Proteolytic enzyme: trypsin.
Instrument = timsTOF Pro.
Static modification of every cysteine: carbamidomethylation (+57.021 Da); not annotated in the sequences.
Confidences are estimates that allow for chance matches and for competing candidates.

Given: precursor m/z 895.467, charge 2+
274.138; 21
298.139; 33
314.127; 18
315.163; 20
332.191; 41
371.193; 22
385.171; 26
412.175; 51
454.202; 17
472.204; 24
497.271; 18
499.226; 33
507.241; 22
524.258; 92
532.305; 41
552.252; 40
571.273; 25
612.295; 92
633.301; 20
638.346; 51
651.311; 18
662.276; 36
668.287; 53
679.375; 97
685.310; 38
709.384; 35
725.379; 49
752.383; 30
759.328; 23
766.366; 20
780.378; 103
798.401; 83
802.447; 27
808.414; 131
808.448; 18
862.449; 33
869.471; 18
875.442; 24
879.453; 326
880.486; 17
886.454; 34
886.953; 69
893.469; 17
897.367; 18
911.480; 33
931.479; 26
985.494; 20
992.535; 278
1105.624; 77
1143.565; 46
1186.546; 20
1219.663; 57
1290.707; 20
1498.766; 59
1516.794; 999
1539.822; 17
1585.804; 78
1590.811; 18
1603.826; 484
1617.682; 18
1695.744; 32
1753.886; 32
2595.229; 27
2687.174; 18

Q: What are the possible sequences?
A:
1. SVSPEANLIAEFTVQGK - almost certain, 99%

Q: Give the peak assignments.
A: 1516.794 -> y14, 1603.826 -> y15, 879.453 -> y8, 992.535 -> y9, 808.414 -> y7, 780.378 -> b8-H2O, 679.375 -> y6, 798.401 -> b8, 1585.804 -> y15-H2O, 1105.624 -> y10, 886.953 -> prec-NH3^2+, 1498.766 -> y14-H2O, 1219.663 -> y11, 668.287 -> b7-NH3, 638.346 -> PEANLI internal, 532.305 -> y5, 332.191 -> y3, 685.310 -> b7, 886.454 -> prec-H2O^2+, 911.480 -> b9, 298.139 -> PEA internal, 385.171 -> SPEA internal, 571.273 -> b6, 371.193 -> b4, 274.138 -> b3, 315.163 -> y3-NH3, 1290.707 -> y12, 893.469 -> b9-H2O

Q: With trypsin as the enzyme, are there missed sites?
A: It has none.

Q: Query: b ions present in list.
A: b3, b4, b6, b7, b8 and b9.

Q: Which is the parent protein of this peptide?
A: Complement C4B (Chido/Rodgers blood group) (c4b, A0A8D0CMF4, Sander lucioperca), residues 1294 to 1310.

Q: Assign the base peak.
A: m/z 1516.794 is identified as y14, representing the last 14 residues (PEANLIAEFTVQGK), charge 1+.